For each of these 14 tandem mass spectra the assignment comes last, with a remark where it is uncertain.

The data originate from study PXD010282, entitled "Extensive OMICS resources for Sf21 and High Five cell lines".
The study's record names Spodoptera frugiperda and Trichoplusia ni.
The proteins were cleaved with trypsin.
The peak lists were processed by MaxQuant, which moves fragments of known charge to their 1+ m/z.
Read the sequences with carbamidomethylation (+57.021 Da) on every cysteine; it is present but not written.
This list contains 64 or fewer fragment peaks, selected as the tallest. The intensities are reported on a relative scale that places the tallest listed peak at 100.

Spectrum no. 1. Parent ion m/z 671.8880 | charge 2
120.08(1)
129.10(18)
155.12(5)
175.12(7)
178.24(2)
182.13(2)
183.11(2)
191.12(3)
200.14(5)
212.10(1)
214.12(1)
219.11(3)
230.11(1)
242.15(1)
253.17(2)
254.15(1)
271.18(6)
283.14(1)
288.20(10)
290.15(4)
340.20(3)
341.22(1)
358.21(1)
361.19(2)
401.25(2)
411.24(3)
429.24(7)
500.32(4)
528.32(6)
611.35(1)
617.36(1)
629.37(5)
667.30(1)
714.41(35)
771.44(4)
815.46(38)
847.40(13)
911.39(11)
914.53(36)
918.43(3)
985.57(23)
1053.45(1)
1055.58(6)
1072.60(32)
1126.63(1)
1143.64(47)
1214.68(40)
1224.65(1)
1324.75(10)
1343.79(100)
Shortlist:
1) KAASAVTPTVELR | 99%
Formula: C58H103N17O19
Calculated mass: 1341.7616 Da
Organism: Trichoplusia ni
Interpreted peaks: y1 (175.12), y2 (288.20), y5 (617.36), y6 (714.41), y7 (815.46), y8 (914.53), y9 (985.57), y10 (1072.60), y11 (1143.64), y12 (1214.68), b2 (200.14), b3 (271.18), b4 (358.21), b5 (429.24), b6 (528.32), b7 (629.37), b11 (1055.58), b2-H2O (182.13), b2-NH3 (183.11), b3-H2O (253.17), b3-NH3 (254.15), b4-H2O (340.20), b5-H2O (411.24), b7-H2O (611.35), a5 (401.25), a6 (500.32), int. AAS-H2O (212.10), int. AAS (230.11)

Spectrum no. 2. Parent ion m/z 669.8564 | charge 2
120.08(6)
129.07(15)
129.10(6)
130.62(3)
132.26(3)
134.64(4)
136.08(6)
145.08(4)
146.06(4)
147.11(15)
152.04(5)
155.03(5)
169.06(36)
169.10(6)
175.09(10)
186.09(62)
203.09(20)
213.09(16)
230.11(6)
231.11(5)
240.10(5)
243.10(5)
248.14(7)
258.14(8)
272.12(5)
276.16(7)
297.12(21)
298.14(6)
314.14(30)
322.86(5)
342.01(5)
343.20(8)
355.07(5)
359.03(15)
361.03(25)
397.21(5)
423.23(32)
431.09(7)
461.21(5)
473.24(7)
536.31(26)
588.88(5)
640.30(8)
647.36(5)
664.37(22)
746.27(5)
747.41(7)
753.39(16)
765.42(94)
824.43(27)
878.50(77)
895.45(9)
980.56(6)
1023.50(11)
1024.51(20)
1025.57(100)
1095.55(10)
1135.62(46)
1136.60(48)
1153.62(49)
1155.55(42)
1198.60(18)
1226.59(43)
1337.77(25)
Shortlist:
1) GQQFLTQLFEK | 99%
Formula: C62H95N15O18
Calculated mass: 1337.6980 Da
Interpreted peaks: y1 (147.11), y2 (276.16), y3 (423.23), y4 (536.31), y5 (664.37), y6 (765.42), y7 (878.50), y8 (1025.57), y9 (1153.62), b2 (186.09), b3 (314.14), b4 (461.21), y1-H2O (129.10), y2-H2O (258.14), y6-H2O (747.41), y9-H2O (1135.62), y9-NH3 (1136.60), b2-NH3 (169.06), b3-NH3 (297.12), int. TQ (230.11), int. LTQ (343.20), immonium F (120.08)

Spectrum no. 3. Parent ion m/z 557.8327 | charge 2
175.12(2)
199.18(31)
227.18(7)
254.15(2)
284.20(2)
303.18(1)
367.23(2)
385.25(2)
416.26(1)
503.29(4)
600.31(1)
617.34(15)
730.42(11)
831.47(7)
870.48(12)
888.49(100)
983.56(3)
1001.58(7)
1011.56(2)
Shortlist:
1) LIGTINSLQR | 99%
Formula: C48H87N15O15
Calculated mass: 1113.6506 Da
Interpreted peaks: y1 (175.12), y2 (303.18), y3 (416.26), y4 (503.29), y5 (617.34), y6 (730.42), y7 (831.47), y8 (888.49), y9 (1001.58), b2 (227.18), b3 (284.20), b4 (385.25), y5-NH3 (600.31), y8-H2O (870.48), y9-H2O (983.56), b4-H2O (367.23), a2 (199.18)

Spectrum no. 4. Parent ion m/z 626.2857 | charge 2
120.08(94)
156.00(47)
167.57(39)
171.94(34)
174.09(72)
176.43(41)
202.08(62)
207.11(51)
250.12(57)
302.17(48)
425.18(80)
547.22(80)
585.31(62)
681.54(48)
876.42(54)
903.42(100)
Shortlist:
1) NSFDIKHDEF | 90%
Formula: C56H78N14O19
Calculated mass: 1250.5568 Da
Organism: Trichoplusia ni
Interpreted peaks: y4 (547.22), y7 (903.42), b2 (202.08), a2 (174.09), immonium F (120.08)

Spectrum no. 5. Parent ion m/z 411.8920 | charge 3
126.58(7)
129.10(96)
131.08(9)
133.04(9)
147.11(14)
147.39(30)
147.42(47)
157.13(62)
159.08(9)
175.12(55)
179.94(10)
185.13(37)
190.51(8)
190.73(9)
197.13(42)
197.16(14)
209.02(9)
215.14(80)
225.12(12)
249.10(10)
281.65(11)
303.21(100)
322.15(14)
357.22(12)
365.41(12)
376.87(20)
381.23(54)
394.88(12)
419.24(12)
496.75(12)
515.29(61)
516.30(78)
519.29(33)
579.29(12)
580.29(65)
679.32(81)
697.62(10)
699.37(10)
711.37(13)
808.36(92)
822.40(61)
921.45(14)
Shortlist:
1) KLALECTDKR | 99%
Formula: C51H92N16O17S
Calculated mass: 1232.6547 Da
Interpreted peaks: y1 (175.12), y2 (303.21), y4 (519.29), y5 (679.32), y6 (808.36), y7 (921.45), y8 2+ (496.75), immonium C(cam) (133.04)

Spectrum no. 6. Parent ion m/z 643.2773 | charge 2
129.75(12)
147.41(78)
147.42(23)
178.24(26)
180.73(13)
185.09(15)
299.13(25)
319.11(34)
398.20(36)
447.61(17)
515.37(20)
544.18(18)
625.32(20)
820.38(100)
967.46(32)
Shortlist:
1) CGTFGASSDVER | 60%
Interpreted peaks: y8 (820.38), y9 (967.46), b3 (319.11)

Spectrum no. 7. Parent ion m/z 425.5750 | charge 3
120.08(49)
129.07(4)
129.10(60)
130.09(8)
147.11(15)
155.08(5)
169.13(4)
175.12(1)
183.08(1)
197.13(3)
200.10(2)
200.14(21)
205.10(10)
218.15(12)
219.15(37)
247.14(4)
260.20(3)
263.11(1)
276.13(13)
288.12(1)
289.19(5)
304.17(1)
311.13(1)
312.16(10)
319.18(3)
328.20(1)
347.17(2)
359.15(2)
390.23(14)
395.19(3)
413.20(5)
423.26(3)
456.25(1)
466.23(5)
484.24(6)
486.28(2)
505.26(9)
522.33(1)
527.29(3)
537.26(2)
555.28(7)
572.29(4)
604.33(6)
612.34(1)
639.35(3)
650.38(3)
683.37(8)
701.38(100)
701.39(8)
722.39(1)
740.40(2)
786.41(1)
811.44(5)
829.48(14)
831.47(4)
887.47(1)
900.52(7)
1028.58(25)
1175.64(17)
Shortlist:
1) VFGAAKPVDTAAK | 99%
Formula: C58H95N15O17
Calculated mass: 1273.7030 Da
Interpreted peaks: y1 (147.11), y2 (218.15), y3 (289.19), y4 (390.23), y5 (505.26), y6 (604.33), y7 (701.38), y8 (829.48), y9 (900.52), y10 2+ (486.28), y11 (1028.58), y12 (1175.64), b2 (247.14), b3 (304.17), y1-H2O (129.10), y1-NH3 (130.09), y2-H2O (200.14), y7-H2O (683.37), a2 (219.15), int. GA (129.07), int. PV-CO (169.13), int. PV (197.13), int. GAA (200.10), int. FG (205.10), int. FGA (276.13), int. DTA (288.12), int. PVD (312.16), int. GAAK (328.20), int. FGAA (347.17), int. PVDT (413.20), int. PVDTA (484.24), int. PVDTAA (555.28), immonium F (120.08)

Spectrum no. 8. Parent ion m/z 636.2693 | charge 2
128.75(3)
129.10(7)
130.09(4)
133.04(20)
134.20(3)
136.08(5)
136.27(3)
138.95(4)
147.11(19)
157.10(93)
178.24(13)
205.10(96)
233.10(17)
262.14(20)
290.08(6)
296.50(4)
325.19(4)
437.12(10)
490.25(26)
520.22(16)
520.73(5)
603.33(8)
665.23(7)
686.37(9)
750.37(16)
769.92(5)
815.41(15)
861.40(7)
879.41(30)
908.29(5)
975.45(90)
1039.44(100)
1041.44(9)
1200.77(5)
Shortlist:
1) TMCEM(+15.99)LDLDK | 99%
Formula: C50H86N12O20S3
Calculated mass: 1270.5243 Da
Interpreted peaks: y1 (147.11), y2 (262.14), y4 (490.25), y5 (603.33), y6 (750.37), y7 (879.41), y8 (1039.44), y8 2+ (520.22), b2 (233.10), y1-H2O (129.10), y1-NH3 (130.09), y6-CH4SO (686.37), y7-CH4SO (815.41), y7-H2O (861.40), y8-CH4SO (975.45), a2 (205.10), int. CE (290.08), immonium C(cam) (133.04)

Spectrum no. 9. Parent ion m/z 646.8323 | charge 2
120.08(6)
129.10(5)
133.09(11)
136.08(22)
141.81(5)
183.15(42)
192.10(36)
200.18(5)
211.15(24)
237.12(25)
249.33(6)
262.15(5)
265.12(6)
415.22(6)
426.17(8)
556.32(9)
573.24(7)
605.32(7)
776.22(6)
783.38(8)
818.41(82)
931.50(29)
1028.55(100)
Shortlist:
1) YTPIFDYFVK | 90%
Formula: C66H89N11O16
Calculated mass: 1291.6489 Da
Organism: Trichoplusia ni
Interpreted peaks: y4 (556.32), y6 (818.41), y7 (931.50), y8 (1028.55), b2 (265.12), y1-H2O (129.10), a2 (237.12), int. PI-CO (183.15), int. PI (211.15), int. FDYF (573.24), int. PIFDYF (783.38), immonium F (120.08), immonium Y (136.08)

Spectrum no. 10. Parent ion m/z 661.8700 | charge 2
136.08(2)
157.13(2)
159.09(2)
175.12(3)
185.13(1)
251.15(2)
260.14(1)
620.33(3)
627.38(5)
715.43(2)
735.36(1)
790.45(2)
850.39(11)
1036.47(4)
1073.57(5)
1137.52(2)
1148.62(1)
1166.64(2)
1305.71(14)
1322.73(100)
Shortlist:
1) RFVNVVQTFGR | 90%
Formula: C60H95N19O15
Calculated mass: 1321.7255 Da
Interpreted peaks: y1 (175.12), y10 (1166.64), b6 (715.43), b10 (1148.62), b9-H2O (1073.57), parent (1322.73)

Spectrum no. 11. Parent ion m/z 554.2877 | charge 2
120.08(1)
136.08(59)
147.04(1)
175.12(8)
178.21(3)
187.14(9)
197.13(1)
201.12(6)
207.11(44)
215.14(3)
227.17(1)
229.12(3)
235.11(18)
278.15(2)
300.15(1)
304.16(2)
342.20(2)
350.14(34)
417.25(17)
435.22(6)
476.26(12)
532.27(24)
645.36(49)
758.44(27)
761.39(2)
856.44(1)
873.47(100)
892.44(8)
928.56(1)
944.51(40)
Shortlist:
1) YADILDLER | 99%
Formula: C49H78N12O17
Calculated mass: 1106.5608 Da
Organism: Trichoplusia ni
Interpreted peaks: y1 (175.12), y2 (304.16), y3 (417.25), y4 (532.27), y5 (645.36), y6 (758.44), y7 (873.47), y8 (944.51), b2 (235.11), b3 (350.14), y7-NH3 (856.44), a2 (207.11), int. DI-CO (201.12), int. IL (227.17), int. DI (229.12), int. ADI (300.15), int. DIL (342.20), immonium Y (136.08)

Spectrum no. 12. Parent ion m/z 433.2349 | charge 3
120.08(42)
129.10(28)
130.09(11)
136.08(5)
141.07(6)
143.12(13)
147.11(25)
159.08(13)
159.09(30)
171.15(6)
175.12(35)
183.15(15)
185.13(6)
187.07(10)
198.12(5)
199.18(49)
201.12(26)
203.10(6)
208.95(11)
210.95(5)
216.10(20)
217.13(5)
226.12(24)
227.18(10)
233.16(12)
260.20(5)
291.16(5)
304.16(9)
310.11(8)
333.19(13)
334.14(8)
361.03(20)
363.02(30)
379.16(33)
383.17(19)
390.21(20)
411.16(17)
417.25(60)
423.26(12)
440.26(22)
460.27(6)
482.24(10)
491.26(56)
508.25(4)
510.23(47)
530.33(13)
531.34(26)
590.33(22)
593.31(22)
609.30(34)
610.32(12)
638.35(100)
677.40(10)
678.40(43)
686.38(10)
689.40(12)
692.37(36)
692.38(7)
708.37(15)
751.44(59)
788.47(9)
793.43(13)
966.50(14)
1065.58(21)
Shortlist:
1) TGDHVVVVTGWK | 99%
Formula: C59H92N16O17
Calculated mass: 1296.6826 Da
Organism: Trichoplusia ni
Interpreted peaks: y1 (147.11), y2 (333.19), y3 (390.21), y4 (491.26), y5 (590.33), y6 (689.40), y7 (788.47), b2 (159.08), b4 (411.16), b5 (510.23), b6 (609.30), b7 (708.37), y1-H2O (129.10), y1-NH3 (130.09), b2-H2O (141.07), a4 (383.17), a5 (482.24), int. GDH (310.11), immonium W (159.09)

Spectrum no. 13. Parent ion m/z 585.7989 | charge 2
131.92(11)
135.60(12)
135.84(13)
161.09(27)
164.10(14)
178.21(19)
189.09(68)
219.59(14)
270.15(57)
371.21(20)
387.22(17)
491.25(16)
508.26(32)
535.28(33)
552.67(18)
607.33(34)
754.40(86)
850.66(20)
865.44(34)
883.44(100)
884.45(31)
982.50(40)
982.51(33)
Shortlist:
1) TSVEFVHSHK | 99%
Formula: C52H79N15O16
Calculated mass: 1169.5829 Da
Organism: Trichoplusia ni
Interpreted peaks: y3 (371.21), y4 (508.26), y5 (607.33), y6 (754.40), y7 (883.44), y8 (982.51), y9 2+ (535.28), b2 (189.09), y7-H2O (865.44), b3-H2O (270.15), a2 (161.09)

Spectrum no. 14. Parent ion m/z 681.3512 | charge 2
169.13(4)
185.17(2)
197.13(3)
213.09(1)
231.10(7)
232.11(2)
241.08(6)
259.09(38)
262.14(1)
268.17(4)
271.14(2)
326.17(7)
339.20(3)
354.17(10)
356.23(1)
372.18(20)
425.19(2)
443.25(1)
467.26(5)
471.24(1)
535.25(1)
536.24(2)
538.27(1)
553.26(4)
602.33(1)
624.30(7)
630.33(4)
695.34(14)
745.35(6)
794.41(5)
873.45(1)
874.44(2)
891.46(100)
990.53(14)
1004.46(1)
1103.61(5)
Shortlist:
1) EEIVPVAAQYDK | 99%
Formula: C61H96N14O21
Calculated mass: 1360.6874 Da
Interpreted peaks: y2 (262.14), y4 (553.26), y5 (624.30), y6 (695.34), y7 (794.41), y8 (891.46), y9 (990.53), y10 (1103.61), b2 (259.09), b3 (372.18), b4 (471.24), y4-H2O (535.25), y4-NH3 (536.24), y8-H2O (873.45), b2-H2O (241.08), b3-H2O (354.17), a2 (231.10), a4 (443.25), int. VP-CO (169.13), int. VP (197.13), int. PVA (268.17), int. AAQ (271.14), int. PVAA (339.20), int. PVAAQ (467.26), int. PVAAQY (630.33)